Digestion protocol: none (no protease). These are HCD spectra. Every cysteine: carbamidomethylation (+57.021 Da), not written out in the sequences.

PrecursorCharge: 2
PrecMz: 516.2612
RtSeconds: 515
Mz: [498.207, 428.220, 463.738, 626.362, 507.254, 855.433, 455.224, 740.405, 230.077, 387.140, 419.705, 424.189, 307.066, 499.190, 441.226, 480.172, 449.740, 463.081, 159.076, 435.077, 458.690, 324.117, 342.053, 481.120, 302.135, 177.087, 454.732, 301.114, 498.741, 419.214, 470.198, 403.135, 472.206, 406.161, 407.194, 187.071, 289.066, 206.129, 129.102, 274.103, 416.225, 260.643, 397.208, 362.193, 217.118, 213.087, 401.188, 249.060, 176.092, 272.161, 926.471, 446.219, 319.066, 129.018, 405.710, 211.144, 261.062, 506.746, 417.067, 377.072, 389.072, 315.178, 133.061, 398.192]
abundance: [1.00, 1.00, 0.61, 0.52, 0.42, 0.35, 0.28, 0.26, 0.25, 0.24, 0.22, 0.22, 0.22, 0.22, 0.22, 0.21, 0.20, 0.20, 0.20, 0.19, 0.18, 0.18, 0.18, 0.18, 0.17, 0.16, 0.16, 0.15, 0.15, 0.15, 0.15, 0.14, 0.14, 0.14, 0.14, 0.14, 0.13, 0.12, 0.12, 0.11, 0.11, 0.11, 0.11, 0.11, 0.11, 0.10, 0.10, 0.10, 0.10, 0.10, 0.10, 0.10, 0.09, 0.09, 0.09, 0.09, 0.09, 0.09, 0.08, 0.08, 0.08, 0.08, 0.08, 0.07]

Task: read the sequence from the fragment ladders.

Precursor at m/z 516.2612 and 2+, hence neutral mass 1030.508 Da.

Starting from a proton (1.007), the b series reads from the N-terminus:
b2 159.076: +158.069 = a gap that fits A + S, or G + T (order open)
b3 315.178: +156.102 = R
b4 416.225: +101.047 = T
b6 626.362: +210.137 = a gap that fits L/I + P (order open)
b7 740.405: +114.043 = N
b8 855.433: +115.028 = D
b9 926.471: +71.038 = A
Last b -> MH+ - H2O (whole peptide): 87.03 = S

Result: [gap 158.069]RT[gap 210.137]NDAS, incomplete where a mass is shown.

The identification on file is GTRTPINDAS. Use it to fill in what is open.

- GT: calculated 158.069, observed 158.069
- PI: calculated 210.137, observed 210.137
Peptide mass: 1030.504 Da (calculated).

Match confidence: confident, 99%
Labelled peaks: b8^2 428.22, b9^2 463.74, b6 626.36, prec-H2O^2 507.25, b8 855.43, b9-NH3^2 455.22, b7 740.41, int. ND 230.08, b8-NH3^2 419.71, b2 159.08, y2 177.09, b9-H2O^2 454.73, int. NDA 301.11, b8-H2O^2 419.21, y4 406.16, int. DA 187.07, y3-H2O 274.10, b4 416.23, b7-NH3^2 362.19, b9 926.47, int. PI 211.14, b3 315.18